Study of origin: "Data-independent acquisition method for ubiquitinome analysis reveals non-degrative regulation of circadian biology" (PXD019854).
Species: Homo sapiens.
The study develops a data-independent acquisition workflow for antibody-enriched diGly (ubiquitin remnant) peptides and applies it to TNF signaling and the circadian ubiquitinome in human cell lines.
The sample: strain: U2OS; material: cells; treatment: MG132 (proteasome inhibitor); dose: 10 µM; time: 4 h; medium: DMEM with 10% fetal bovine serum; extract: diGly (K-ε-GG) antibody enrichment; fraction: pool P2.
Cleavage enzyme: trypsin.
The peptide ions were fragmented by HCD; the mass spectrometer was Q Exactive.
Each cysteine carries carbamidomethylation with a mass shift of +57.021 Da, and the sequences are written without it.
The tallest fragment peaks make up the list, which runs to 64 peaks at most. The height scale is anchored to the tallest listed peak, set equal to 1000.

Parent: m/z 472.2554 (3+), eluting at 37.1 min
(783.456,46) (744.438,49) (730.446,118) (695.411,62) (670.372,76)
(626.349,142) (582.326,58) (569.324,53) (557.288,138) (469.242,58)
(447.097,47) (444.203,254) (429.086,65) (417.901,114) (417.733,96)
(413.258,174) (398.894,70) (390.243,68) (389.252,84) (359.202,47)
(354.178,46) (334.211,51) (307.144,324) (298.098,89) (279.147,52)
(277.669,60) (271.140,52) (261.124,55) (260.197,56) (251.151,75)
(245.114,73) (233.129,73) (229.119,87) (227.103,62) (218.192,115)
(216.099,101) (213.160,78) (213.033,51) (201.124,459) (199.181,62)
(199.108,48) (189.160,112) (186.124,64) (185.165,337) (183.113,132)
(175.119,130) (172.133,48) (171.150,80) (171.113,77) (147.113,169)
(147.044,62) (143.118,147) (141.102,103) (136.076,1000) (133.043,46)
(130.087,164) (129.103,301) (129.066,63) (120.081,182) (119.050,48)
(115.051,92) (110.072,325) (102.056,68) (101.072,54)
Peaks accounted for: y1 +K at 147.113 | y2 +C at 307.144 | y3 +H at 444.203 | y4 +I at 557.288 | y4++ at 279.147 | y5 +I at 670.372 | y6 +L at 783.456 | y9++ +PEK(+114.04) at 626.349 | y9+++ at 417.901 | b2 +YP at 261.124 | y1-H2O at 129.103 | y1-NH3 at 130.087 | a2 at 233.129 | internal-PEK(+114.04) at 469.242 | internal-PEK(+114.04)L at 582.326 | internal-PEK(+114.04)LI at 695.411 | immonium E at 102.056 | immonium H at 110.072 | immonium C(cam) at 133.043 | immonium Y at 136.076
Best hit: YPEK(+114.04)LIIHCK
Confidence: confident, 99%
Modified residues: a diglycine remnant of ubiquitin on K4 | Molecular formula: C64H103N17O17S | Calculated monoisotopic mass: 1413.7439 Da | Precursor error: +0.4 ppm | Backbone bonds with an ion: 8 of 9 | From protein: Myotubularin-related protein 12 (MTMR12, Q9C0I1) | Taxon: Homo sapiens | Order not fixed by the main ion series: E3-K4